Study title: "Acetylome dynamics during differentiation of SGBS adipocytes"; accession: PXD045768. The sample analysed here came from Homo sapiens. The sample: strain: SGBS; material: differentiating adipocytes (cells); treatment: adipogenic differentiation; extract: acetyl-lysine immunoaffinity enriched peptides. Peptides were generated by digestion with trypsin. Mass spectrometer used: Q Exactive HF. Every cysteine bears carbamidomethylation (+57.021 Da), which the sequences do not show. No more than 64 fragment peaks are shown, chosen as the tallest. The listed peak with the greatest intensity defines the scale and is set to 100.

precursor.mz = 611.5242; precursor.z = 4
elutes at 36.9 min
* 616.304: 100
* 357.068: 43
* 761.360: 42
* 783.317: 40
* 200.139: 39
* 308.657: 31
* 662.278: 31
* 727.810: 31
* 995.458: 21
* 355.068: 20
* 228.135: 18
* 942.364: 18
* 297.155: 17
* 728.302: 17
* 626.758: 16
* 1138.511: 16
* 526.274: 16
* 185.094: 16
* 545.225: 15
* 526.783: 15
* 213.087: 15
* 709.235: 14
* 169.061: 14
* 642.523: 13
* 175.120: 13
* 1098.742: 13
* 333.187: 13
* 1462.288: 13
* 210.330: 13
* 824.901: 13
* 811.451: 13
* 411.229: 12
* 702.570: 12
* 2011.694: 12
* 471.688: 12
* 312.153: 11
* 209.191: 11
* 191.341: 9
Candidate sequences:
#1 TREEECHFYAGGQVYPGEASR | 0.90
Precursor error: +0.7 ppm; Intensity explained: 49%; Bonds covered: 8 of 20; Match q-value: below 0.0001
Interpreted peaks:
  175.120 y1
  200.139 QV-28 internal
  228.135 QV internal
  308.657 y6^2+
  333.187 y3
  471.688 b7^2+
  545.225 b8^2+
  616.304 y6
  626.758 b9^2+
  662.278 b10^2+
  761.360 y7-18
  783.317 b13^2+
  942.364 b7